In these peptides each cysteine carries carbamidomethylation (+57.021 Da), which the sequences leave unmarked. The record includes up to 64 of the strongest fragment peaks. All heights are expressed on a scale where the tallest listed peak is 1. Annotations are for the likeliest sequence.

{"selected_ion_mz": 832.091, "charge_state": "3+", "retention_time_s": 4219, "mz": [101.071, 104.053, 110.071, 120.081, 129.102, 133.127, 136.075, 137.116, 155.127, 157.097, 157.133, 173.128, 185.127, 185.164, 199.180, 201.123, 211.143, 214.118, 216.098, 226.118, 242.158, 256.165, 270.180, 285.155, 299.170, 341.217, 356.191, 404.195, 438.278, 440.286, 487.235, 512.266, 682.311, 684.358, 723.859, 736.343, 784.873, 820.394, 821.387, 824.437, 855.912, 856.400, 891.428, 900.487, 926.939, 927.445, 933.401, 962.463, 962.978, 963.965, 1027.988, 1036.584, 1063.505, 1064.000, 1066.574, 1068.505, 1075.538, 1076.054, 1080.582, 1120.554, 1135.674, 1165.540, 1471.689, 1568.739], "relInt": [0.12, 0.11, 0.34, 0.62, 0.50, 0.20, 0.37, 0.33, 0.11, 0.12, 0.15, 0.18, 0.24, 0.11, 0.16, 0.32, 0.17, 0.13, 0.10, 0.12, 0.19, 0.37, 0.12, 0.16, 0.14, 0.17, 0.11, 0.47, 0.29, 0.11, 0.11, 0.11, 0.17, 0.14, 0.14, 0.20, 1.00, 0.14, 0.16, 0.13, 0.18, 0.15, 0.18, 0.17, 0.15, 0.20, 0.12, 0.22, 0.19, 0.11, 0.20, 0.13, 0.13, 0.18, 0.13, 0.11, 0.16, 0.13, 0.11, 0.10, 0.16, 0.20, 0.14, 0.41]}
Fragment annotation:
784.873: y13 2+
129.102: a2
404.195: y3
1568.739: y13
256.165: b3
962.463: y18 2+
927.445: y17 2+ 13C
736.343: y12 2+
1027.988: y19 2+
891.428: y16 2+
1064.000: y20 2+ 13C
855.912: y15 2+
341.217: internal GVLA
285.155: internal AAAA
926.939: y17 2+
1471.689: y12
820.394: y14 2+
214.118: internal AAA
1063.505: y20 2+
270.180: internal GVL
157.097: b2
104.053: immonium M
440.286: b5
Proposed peptides:
1. VGVLAMAAAAAPPPVKDCEIEPCK, 90%
Modifications: only the fixed ones
Formula: C108H180N28O33S3
From protein: ATPase family AAA domain-containing protein 5 (ATAD5, Q96QE3)

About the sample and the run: The sample material stems from Homo sapiens. Digestion enzyme: trypsin. The fragments were produced by HCD.